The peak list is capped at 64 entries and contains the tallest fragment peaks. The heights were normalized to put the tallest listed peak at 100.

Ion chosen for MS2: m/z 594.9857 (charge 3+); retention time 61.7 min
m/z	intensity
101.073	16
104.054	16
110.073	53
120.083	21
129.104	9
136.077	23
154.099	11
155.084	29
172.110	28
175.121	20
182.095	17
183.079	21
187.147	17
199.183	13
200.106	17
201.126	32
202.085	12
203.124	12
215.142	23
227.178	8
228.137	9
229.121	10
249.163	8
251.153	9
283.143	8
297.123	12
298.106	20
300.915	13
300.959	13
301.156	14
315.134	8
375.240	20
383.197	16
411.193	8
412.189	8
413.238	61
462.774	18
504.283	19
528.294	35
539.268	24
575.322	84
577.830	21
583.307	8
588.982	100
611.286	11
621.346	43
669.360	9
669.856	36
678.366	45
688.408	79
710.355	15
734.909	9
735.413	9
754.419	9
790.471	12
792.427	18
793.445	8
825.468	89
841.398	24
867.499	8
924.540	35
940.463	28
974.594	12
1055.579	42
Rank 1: QADLNSVMVHLAESLR (confident)
Mods: none | Chemical formula: C75H127N23O25S | Mass error: +14.5 ppm | Share of listed intensity explained: 81% | Protein match: Methionine--tRNA ligase (metG, A0AAW8R6U2) | Protein positions: 451-466 | Taxon: Carnobacterium divergens | Observed mass: 1781.935 Da | Order taken from the database: Q1-A2, S14-L15
Annotation: {"101.07": "a1+", "104.05": "immonium M", "110.07": "immonium H", "172.11": "a2+", "175.12": "y1+", "182.10": "b2-H2O+", "183.08": "b2-NH3+", "200.11": "b2+", "201.13": "int(SL)", "202.09": "int(NS)", "228.14": "int(LN)", "229.12": "int(DL)", "251.15": "int(HL)", "283.14": "int(NSV-H2O)", "297.12": "b3-H2O+", "298.11": "b3-NH3+", "301.16": "int(NSV)", "315.13": "b3+", "375.24": "y3+", "411.19": "b4-NH3+", "413.24": "y7++", "462.77": "y8++", "504.28": "y4+", "528.29": "y9++", "539.27": "b10-H2O++", "575.32": "y5+", "577.83": "y10++", "588.98": "precursor-H2O+++", "611.29": "b6-H2O+", "621.35": "y11++", "669.36": "y12-H2O++", "669.86": "y12-NH3++", "678.37": "y12++", "688.41": "y6+", "710.36": "b7-H2O+", "734.91": "y13++", "735.41": "y13++ iso1", "792.43": "y14++", "825.47": "y7+", "841.40": "b8-H2O+", "924.54": "y8+", "940.46": "b9-H2O+", "1055.58": "y9+"}

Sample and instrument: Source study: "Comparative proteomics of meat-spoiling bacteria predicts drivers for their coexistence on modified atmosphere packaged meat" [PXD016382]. The peptides result from digestion with trypsin. Spectra from Q Exactive HF-X, fragmentation method HCD.